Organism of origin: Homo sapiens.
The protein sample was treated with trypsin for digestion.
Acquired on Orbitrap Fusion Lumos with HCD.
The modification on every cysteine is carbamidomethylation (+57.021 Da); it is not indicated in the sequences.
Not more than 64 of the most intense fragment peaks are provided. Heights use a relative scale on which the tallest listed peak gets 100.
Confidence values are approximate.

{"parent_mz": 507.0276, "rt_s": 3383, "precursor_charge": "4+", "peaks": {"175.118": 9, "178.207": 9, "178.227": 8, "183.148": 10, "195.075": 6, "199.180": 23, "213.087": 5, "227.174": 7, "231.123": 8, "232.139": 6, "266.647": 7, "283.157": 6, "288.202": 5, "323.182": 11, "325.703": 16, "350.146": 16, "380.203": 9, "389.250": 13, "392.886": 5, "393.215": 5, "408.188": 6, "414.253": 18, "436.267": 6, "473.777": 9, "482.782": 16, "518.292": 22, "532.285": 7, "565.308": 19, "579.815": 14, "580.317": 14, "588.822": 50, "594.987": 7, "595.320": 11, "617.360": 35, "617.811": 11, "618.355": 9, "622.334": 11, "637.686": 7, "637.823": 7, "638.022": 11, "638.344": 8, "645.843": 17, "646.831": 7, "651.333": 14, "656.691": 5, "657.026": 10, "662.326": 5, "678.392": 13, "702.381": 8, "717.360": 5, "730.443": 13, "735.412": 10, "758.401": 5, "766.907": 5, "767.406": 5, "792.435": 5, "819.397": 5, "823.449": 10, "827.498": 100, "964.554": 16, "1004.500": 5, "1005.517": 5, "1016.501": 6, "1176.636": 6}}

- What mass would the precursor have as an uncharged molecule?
  2024.081 Da, where the mass equals 4 times (m/z − 1.00728).

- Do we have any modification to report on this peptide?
  Yep: a diglycine remnant of ubiquitin on K1.

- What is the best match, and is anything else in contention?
  K[GG]HLEINPDHPIVETLR, probability 99%

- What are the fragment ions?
  y1 175.118 | y2 288.202 | y3 389.250 | y4 518.292 | y5 617.360 | y6 730.443 | y7 827.498 | y7++ 414.253 | y8 964.554 | y8++ 482.782 | y10 1176.636 | y10++ 588.822 | y10+++ 392.886 | y11++ 645.843 | y12++ 702.381 | y13++ 766.907 | y14++ 823.449 | y15+++ 594.987 | b2 380.203 | b4 622.334 | b5 735.412 | y8-H2O++ 473.777 | y10-H2O++ 579.815 | int. PD 213.087 | int. PDH 350.146 | y10-H2O++ 13C 580.317 | y15+++ 13C 595.320 | y13++ 13C 767.406

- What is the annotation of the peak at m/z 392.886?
  Ion y10+++ is the peak at m/z 392.886: the last 10 residues (PDHPIVETLR), charge 3+.